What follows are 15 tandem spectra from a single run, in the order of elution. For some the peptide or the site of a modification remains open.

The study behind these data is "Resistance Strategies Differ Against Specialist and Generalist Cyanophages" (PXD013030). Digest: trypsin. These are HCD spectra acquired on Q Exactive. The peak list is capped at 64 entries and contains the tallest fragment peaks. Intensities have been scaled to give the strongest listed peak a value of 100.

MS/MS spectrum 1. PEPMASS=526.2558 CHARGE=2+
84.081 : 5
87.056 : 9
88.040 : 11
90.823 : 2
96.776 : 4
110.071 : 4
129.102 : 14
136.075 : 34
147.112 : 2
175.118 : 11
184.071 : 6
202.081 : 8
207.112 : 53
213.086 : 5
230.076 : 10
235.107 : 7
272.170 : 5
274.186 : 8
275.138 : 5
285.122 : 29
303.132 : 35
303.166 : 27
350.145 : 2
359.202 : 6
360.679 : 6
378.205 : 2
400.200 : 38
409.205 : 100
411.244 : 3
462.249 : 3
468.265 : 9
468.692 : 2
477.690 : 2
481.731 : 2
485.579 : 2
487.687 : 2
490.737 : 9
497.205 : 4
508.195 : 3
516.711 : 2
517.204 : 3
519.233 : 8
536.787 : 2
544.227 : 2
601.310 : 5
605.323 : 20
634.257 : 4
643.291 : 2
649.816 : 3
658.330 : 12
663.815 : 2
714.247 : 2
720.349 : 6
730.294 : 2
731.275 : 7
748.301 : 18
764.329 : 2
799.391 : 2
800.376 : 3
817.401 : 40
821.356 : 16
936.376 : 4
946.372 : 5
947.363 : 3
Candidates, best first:
- AYPDHH[Carbamidomethyl]VR | weak, 55%
- AYPDH[Carbamidomethyl]HVR | very weak, 20%
The site of the modification is ambiguous.
Identified fragments, assuming the first: 88.040 (Imm-D) | 110.071 (Imm-H) | 136.075 (Imm-Y) | 175.118 (y1) | 207.112 (a2) | 213.086 (int(PD)) | 235.107 (b2) | 274.186 (y2) | 303.166 (y4^2) | 350.145 (int(PDH)) | 360.679 (y5^2) | 400.200 (y6-H2O^2) | 409.205 (y6^2) | 468.265 (y3) | 481.731 (y7-H2O^2) | 490.737 (y7^2) | 544.227 (int(PDHH[Carbamidomethyl])) | 605.323 (y4) | 643.291 (int(PDHH[Carbamidomethyl]V)) | 720.349 (y5) | 799.391 (y6-H2O) | 800.376 (y6-NH3) | 817.401 (y6)

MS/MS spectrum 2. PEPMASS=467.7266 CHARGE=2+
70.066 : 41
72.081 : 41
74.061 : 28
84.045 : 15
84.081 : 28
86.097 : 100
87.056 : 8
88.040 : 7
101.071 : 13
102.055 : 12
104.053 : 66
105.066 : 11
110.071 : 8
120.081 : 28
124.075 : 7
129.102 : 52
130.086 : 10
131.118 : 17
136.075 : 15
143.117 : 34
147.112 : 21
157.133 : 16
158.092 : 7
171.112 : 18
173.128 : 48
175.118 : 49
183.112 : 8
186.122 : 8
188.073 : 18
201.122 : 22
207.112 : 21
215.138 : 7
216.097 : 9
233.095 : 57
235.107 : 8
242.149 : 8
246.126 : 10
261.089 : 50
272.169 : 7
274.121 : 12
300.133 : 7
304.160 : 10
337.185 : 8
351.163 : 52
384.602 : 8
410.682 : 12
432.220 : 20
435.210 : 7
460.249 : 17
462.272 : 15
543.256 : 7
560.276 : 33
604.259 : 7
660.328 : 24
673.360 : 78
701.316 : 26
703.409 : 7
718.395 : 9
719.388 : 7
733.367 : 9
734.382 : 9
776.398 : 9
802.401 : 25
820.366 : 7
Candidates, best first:
- MELQQER with an M+1 precursor | very strong, 99%
Bond coverage: 6 of 6
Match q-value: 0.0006
Stretches of unproven order: none
Identified fragments: 84.045 (Imm-E-H2O) | 86.097 (Imm-L/I) | 101.071 (Imm-Q) | 102.055 (Imm-E) | 104.053 (Imm-M) | 158.092 (y1-NH3) | 175.118 (y1) | 233.095 (a2) | 261.089 (b2) | 304.160 (y2) | 337.185 (y5^2) | 432.220 (y3) | 560.276 (y4) | 673.360 (y5) | 802.401 (y6)

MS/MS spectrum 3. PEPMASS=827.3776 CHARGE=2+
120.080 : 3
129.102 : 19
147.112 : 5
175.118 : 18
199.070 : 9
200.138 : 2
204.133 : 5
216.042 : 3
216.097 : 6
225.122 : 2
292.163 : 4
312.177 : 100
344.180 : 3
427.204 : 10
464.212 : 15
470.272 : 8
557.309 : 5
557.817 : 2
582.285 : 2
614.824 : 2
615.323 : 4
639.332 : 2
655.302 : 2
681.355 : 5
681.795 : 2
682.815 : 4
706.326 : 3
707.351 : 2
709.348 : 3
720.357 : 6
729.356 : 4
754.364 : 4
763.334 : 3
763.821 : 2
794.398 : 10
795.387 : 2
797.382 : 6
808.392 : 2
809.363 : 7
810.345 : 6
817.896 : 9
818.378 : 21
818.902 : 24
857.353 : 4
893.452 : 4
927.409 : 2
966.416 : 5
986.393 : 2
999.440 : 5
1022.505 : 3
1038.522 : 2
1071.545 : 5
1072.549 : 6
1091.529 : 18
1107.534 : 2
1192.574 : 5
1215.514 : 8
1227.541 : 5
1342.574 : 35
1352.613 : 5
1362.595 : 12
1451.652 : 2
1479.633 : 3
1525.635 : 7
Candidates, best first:
- KYFSESDEQIN[Deamidated]HR | very strong, 99%
Bond coverage: 9 of 12
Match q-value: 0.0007
Stretches of unproven order: S4-E5, S6-D7, Q9-I10
Identified fragments: 120.080 (Imm-F) | 175.118 (y1) | 292.163 (b2) | 312.177 (y2) | 427.204 (y3) | 655.302 (b5) | 681.795 (y11^2) | 763.334 (y12^2) | 797.382 (y6) | 818.378 (p-H2O^2) | 857.353 (b7) | 986.393 (b8) | 999.440 (y8) | 1215.514 (y10) | 1227.541 (b10) | 1342.574 (b11) | 1362.595 (y11) | 1479.633 (b12) | 1525.635 (y12)

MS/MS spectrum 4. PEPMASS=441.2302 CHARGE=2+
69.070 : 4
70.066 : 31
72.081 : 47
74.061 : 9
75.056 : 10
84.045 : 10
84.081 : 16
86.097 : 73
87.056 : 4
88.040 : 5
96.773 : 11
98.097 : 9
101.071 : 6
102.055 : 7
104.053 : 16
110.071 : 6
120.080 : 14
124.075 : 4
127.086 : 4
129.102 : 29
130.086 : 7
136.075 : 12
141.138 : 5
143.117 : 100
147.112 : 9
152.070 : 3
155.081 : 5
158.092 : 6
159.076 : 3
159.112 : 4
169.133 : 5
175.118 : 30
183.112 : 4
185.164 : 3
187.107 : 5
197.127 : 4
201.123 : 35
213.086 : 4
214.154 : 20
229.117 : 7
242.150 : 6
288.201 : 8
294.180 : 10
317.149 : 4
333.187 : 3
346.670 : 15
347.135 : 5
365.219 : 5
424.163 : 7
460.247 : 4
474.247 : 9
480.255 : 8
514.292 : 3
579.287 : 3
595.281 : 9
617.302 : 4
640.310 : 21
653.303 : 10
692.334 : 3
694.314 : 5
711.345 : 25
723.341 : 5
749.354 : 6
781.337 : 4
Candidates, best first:
- [Carbamidomethyl]-IAGSMAFK | moderate, 65%
Identified fragments: 84.081 (Imm-K-NH3) | 86.097 (Imm-L/I) | 104.053 (Imm-M) | 120.080 (Imm-F) | 129.102 (y1-H2O) | 130.086 (y1-NH3) | 143.117 (a1) | 147.112 (y1) | 214.154 (a2) | 242.150 (b2) | 294.180 (y2) | 347.135 (int(AGSM)) | 365.219 (y3) | 640.310 (y6) | 694.314 (y7-NH3) | 711.345 (y7)

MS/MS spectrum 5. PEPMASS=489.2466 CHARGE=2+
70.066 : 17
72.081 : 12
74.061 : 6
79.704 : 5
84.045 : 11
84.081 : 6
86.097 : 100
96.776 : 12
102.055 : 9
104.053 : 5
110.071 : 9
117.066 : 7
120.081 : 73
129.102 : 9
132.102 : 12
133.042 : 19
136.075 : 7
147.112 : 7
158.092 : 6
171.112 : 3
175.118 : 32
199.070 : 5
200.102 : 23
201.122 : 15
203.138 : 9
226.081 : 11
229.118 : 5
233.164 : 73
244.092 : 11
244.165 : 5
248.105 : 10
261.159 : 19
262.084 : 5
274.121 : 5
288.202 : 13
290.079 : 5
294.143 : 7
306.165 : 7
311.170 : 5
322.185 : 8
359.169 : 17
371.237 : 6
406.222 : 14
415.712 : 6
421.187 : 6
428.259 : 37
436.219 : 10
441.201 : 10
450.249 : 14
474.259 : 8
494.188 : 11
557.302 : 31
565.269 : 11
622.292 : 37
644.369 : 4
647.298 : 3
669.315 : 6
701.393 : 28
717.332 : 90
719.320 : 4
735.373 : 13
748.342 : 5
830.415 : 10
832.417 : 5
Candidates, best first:
- FLC[Carbamidomethyl]EGPVR | very strong, 99%
Bond coverage: 6 of 7
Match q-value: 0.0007
Termini: one end was not made by the enzyme
Stretches of unproven order: P6-V7
Identified fragments: 70.066 (Imm-P) | 72.081 (Imm-V) | 84.045 (Imm-E-H2O) | 86.097 (Imm-L/I) | 102.055 (Imm-E) | 120.081 (Imm-F) | 133.042 (Imm-C(cam)) | 158.092 (y1-NH3) | 175.118 (y1) | 233.164 (a2) | 261.159 (b2) | 262.084 (int(C[Carbamidomethyl]E-CO)) | 274.121 (int(LC[Carbamidomethyl])) | 290.079 (int(C[Carbamidomethyl]E)) | 359.169 (y6^2) | 371.237 (y3) | 415.712 (y7^2) | 421.187 (b3) | 428.259 (y4) | 557.302 (y5) | 717.332 (y6) | 830.415 (y7)

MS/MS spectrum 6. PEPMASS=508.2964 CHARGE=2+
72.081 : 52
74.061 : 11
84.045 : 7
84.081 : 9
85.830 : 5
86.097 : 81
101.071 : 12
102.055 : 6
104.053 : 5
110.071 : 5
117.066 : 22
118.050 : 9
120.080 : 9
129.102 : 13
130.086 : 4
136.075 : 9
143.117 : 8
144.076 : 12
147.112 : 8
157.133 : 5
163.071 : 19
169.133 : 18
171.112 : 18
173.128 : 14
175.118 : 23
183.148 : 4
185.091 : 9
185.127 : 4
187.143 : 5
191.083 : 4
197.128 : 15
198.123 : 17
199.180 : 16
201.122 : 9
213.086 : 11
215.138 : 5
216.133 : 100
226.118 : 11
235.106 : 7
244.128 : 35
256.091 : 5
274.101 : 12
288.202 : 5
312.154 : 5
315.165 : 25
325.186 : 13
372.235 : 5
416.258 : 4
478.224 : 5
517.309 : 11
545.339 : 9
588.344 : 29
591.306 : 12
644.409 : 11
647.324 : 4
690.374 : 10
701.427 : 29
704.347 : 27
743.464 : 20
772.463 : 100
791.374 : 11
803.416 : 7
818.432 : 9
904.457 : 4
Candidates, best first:
- [Carbamidomethyl]-SVALATQLR | moderate, 70%
Identified fragments: 72.081 (Imm-V) | 74.061 (Imm-T) | 84.045 (Imm-Q-NH3) | 86.097 (Imm-L/I) | 101.071 (Imm-Q) | 117.066 (a1) | 143.117 (int(VA-CO)) | 157.133 (int(AL-CO)) | 171.112 (int(VA)) | 175.118 (y1) | 185.127 (int(AL)) | 216.133 (a2) | 226.118 (b2-H2O) | 244.128 (b2) | 288.202 (y2) | 315.165 (b3) | 416.258 (y3) | 517.309 (y4) | 588.344 (y5) | 701.427 (y6) | 772.463 (y7)

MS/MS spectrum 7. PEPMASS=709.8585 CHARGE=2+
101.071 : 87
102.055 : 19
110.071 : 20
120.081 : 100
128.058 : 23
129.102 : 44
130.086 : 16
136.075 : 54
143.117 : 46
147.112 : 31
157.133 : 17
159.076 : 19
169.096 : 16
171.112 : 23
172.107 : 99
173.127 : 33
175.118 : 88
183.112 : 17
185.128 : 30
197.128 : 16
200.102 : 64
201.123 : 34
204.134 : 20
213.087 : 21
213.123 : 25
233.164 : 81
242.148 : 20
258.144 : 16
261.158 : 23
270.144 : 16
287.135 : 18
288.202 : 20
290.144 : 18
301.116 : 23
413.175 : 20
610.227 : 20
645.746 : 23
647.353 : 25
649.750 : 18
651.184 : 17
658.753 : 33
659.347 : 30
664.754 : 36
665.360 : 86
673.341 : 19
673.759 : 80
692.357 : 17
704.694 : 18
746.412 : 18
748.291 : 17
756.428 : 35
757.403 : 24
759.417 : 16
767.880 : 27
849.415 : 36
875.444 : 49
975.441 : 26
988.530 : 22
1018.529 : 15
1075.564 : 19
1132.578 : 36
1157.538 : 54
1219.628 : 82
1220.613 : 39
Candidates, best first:
- [Carbamidomethyl]-AASGSIEEVTELR | moderate, 65%
Identified fragments: 101.071 (a1) | 102.055 (Imm-E) | 172.107 (a2) | 175.118 (y1) | 200.102 (b2) | 258.144 (int(GSI)) | 287.135 (b3) | 288.202 (y2) | 413.175 (b5-H2O) | 746.412 (y6) | 875.444 (y7) | 988.530 (y8) | 1075.564 (y9) | 1132.578 (y10) | 1219.628 (y11)

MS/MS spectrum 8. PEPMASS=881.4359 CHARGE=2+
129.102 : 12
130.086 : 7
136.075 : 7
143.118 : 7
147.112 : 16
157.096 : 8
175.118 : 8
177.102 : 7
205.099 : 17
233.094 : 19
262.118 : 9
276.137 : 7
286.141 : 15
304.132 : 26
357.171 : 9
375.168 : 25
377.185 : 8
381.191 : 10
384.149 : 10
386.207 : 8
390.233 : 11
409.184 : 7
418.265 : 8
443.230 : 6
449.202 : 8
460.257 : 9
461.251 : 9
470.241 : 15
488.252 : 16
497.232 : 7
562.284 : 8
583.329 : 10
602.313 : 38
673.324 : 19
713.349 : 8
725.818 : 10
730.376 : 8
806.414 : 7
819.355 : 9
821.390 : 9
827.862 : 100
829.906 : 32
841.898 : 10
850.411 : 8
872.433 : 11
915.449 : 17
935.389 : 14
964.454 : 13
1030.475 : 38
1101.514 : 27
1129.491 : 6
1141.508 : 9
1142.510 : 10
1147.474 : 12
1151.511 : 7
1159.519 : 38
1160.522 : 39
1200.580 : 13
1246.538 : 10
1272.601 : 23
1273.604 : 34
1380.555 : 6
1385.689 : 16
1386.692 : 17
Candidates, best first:
- TMAALLEN[Deamidated]GQQPDGSVK with an M+2 precursor | strong, 90%
Bond coverage: 12 of 16
Stretches of unproven order: G9-Q10, P12-D13, G14-V16
Identified fragments: 129.102 (y1-H2O) | 130.086 (y1-NH3) | 147.112 (y1) | 205.099 (a2) | 233.094 (b2) | 276.137 (a3) | 304.132 (b3) | 375.168 (b4) | 390.233 (y4) | 460.257 (a5) | 470.241 (b5-H2O) | 488.252 (b5) | 583.329 (b6-H2O) | 602.313 (y6) | 713.349 (y7-NH3) | 730.376 (b7) | 821.390 (y16-NH3^2) | 829.906 (y16^2) | 915.449 (y9) | 1030.475 (b10) | 1141.508 (b11-NH3) | 1142.510 (b11-NH3 M+1) | 1159.519 (y11) | 1160.522 (y11 M+1) | 1272.601 (y12) | 1273.604 (y12 M+1) | 1385.689 (y13) | 1386.692 (y13 M+1)

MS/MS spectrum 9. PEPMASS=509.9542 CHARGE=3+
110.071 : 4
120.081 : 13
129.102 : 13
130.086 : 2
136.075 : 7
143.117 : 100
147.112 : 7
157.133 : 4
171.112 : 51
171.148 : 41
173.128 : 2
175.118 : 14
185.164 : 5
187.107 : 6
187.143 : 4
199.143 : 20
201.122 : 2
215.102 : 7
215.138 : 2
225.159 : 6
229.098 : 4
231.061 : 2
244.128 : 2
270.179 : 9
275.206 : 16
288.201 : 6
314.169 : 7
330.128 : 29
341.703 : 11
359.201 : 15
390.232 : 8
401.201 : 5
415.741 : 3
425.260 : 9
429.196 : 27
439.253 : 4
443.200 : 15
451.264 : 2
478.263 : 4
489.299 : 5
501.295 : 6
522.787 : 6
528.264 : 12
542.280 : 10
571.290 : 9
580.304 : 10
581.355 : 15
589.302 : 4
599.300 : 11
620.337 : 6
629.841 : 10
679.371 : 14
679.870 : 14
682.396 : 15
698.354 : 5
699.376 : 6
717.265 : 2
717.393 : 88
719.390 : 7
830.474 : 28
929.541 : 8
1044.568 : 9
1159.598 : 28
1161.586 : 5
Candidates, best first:
- VIDAAGVAIATQEIR with an M+1 precursor | weak, 50%
Identified fragments: 175.118 (y1) | 185.164 (a2) | 288.201 (y2) | 359.201 (y6^2) | 415.741 (y7^2) | 451.264 (y8^2) | 679.371 (b8-H2O) | 699.376 (y6-H2O) | 717.393 (y6) | 830.474 (y7)

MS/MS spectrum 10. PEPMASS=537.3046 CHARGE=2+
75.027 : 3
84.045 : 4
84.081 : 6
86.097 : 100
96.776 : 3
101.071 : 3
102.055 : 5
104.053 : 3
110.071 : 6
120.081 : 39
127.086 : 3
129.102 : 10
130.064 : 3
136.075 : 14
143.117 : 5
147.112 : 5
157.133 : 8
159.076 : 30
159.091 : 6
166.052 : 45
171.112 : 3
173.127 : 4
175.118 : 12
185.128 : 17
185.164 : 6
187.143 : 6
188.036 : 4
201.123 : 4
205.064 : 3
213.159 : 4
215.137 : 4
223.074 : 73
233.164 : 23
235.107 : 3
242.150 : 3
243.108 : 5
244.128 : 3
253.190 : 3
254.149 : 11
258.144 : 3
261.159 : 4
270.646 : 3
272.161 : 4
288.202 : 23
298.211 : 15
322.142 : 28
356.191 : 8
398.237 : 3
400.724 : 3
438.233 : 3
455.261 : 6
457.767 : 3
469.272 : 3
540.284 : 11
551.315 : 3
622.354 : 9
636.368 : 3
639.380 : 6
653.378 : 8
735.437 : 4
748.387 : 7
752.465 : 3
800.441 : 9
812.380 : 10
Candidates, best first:
- IALVNAGIVGM[Oxidation] | very strong, 99%
Bond coverage: 6 of 10
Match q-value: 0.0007
Termini: one end was not made by the enzyme
Stretches of unproven order: I1-A2, V4-G7
Identified fragments: 86.097 (Imm-L/I) | 102.055 (y1-CH4SO) | 104.053 (Imm-M) | 143.117 (int(GI-CO)) | 157.133 (a2) | 159.076 (y2-CH4SO) | 166.052 (y1) | 171.112 (int(GI)) | 185.128 (b2) | 185.164 (int(LV-CO)) | 205.064 (y2-H2O) | 213.159 (int(LV)) | 223.074 (y2) | 242.150 (int(AGI)) | 243.108 (int(NAG)) | 258.144 (y3-CH4SO) | 298.211 (b3) | 322.142 (y3) | 356.191 (int(NAGI)) | 398.237 (int(ALVN)) | 622.354 (b7-NH3) | 639.380 (b7) | 735.437 (b8-NH3) | 752.465 (b8)

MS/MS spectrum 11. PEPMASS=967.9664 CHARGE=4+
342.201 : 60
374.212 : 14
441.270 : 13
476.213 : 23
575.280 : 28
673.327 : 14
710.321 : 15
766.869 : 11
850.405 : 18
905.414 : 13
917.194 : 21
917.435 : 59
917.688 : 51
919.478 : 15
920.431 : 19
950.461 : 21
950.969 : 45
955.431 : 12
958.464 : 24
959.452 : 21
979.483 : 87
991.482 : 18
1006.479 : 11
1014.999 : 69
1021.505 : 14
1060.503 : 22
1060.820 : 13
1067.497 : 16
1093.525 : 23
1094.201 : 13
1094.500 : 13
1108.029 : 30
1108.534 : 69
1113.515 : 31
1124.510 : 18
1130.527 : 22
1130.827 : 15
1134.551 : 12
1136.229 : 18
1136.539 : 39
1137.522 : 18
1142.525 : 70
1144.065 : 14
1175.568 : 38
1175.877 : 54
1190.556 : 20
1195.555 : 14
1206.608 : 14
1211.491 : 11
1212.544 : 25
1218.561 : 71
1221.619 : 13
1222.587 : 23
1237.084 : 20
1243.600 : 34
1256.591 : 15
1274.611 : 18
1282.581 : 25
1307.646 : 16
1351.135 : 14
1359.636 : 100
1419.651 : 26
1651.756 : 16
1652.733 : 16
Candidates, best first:
- VIEVSGTNEHVNDGEAWAGPGTLIHSAGFSGLSNDEAK with an M+3 precursor | moderate, 75%
- VIEVSGTN[Deamidated]EHVNDGEAWAGPGTLIHSAGFSGLSNDEAK with an M+2 precursor | very weak, 15%
- VIEVSGTNEHVN[Deamidated]DGEAWAGPGTLIHSAGFSGLSNDEAK with an M+2 precursor | very weak, 10%
The 1 Da shift has two readings: isotope or deamidation.
Identified fragments, assuming the first: 342.201 (b3) | 441.270 (b4) | 710.321 (y14^2) | 766.869 (y15^2) | 920.431 (y9) | 950.969 (y19^2) | 979.483 (y20^2) | 1006.479 (y21-NH3^2) | 1014.999 (y21^2) | 1060.820 (y31^3) | 1067.497 (y10) | 1094.500 (y32^3) | 1108.029 (y22^2) | 1108.534 (y22^2 M+1) | 1113.515 (y33^3) | 1124.510 (y11) | 1134.551 (y23-H2O^2) | 1142.525 (y34^3) | 1195.555 (y12) | 1218.561 (y36^3) | 1282.581 (y13) | 1351.135 (y27^2) | 1419.651 (y14) | 1651.756 (b16)

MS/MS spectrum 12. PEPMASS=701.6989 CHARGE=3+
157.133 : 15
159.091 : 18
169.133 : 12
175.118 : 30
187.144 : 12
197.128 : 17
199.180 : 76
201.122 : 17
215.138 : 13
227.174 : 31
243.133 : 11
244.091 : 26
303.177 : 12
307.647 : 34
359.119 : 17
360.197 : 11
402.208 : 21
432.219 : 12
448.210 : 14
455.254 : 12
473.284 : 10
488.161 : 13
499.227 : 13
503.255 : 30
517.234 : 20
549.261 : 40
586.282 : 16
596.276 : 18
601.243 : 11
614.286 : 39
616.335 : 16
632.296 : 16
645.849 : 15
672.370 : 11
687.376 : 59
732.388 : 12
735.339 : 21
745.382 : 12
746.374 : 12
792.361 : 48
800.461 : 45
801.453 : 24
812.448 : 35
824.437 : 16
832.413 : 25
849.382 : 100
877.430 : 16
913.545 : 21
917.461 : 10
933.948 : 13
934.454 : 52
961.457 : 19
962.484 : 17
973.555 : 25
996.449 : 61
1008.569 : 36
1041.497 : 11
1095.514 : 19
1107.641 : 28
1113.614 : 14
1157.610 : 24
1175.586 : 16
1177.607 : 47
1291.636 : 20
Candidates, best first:
- LIDQDKVPVVFGGWTS[Formyl]ASR | weak, 45%
- LIDQDKVPVVFGGWTSAS[Formyl]R | weak, 45%
The site of the modification is ambiguous.
Identified fragments, assuming the first: 159.091 (Imm-W) | 175.118 (y1) | 199.180 (a2) | 227.174 (b2) | 359.119 (int(DQD)) | 448.210 (y4) | 455.254 (b8^2) | 549.261 (y5) | 735.339 (y6) | 792.361 (y7) | 812.448 (b7) | 849.382 (y8) | 996.449 (y9) | 1008.569 (b9) | 1095.514 (y10) | 1107.641 (b10) | 1291.636 (y12)

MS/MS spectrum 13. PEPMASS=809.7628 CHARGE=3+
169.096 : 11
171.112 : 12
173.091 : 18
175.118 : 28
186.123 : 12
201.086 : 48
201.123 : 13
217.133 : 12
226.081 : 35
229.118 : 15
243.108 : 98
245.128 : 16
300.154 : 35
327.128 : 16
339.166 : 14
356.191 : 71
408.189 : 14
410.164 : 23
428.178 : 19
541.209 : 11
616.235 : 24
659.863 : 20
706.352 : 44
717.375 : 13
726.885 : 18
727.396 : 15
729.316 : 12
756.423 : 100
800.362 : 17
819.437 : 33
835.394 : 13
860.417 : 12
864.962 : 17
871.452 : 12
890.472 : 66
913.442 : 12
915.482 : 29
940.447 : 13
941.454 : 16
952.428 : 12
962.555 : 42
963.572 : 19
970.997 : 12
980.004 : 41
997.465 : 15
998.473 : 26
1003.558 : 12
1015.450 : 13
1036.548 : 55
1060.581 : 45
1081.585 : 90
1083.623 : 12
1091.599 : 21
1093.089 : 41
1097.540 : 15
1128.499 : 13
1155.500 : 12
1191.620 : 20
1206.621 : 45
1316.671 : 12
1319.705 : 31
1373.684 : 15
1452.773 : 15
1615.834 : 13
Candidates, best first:
- NQLLETIYGEK[Carbamidomethyl]PLDPEEIIR | weak, 60%
- NQLLETIYGE[Carbamidomethyl]KPLDPEEIIR | very weak, 15%
The site of the modification is ambiguous.
Identified fragments, assuming the first: 175.118 (y1) | 201.123 (int(LD-CO)) | 226.081 (b2-NH3) | 229.118 (int(LD)) | 243.108 (b2) | 339.166 (b3-NH3) | 356.191 (b3) | 726.885 (y12^2) | 756.423 (y6) | 864.962 (y14^2) | 871.452 (y7) | 915.482 (y15^2) | 970.997 (y16-H2O^2) | 980.004 (y16^2) | 1036.548 (y17^2) | 1081.585 (y9) | 1093.089 (y18^2) | 1452.773 (y12) | 1615.834 (y13)

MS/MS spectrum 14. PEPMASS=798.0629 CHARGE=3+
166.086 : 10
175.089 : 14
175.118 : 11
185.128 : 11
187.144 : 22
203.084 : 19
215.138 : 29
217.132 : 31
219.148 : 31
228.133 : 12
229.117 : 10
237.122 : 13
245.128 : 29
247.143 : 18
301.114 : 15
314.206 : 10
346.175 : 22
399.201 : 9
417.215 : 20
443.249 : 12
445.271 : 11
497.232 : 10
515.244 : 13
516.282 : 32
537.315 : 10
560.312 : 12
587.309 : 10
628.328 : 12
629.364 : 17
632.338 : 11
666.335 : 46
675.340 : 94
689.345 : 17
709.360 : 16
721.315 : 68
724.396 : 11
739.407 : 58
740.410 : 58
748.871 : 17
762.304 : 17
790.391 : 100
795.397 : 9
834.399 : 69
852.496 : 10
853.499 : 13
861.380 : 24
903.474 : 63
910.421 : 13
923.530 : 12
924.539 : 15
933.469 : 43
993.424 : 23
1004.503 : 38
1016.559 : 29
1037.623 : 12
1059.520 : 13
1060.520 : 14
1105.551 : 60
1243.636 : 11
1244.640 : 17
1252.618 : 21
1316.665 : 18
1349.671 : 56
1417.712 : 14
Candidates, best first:
- AMIEDMAVLTN[Deamidated]GQLITEDQGLK with an M+1 precursor | strong, 85%
Bond coverage: 9 of 21
Stretches of unproven order: A1-M2, I3-V8, N11-Q13, E17-D18, Q19-K22
Identified fragments: 175.089 (a2) | 203.084 (b2) | 301.114 (int(N[Deamidated]GQ)) | 314.206 (int(VLT)) | 445.271 (y4) | 689.345 (y6) | 709.360 (y13^2) | 790.391 (y7) | 861.380 (b8) | 903.474 (y8) | 1016.559 (y9) | 1316.665 (y12) | 1417.712 (y13)

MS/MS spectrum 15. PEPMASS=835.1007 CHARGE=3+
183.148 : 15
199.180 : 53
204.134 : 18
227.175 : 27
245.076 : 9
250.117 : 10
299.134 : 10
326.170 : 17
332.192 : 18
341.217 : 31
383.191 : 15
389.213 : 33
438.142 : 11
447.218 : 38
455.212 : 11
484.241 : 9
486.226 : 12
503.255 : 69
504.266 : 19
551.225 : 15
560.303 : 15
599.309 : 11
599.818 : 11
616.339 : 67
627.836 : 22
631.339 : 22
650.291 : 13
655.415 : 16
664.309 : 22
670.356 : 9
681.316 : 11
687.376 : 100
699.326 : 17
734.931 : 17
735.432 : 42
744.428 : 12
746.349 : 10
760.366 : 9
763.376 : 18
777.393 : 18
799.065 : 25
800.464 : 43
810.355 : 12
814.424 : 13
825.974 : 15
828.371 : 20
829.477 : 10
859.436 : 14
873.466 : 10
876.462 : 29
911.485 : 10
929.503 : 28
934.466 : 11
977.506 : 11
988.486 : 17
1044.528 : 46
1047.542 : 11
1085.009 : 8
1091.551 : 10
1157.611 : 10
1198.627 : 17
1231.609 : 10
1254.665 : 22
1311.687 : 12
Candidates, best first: unassigned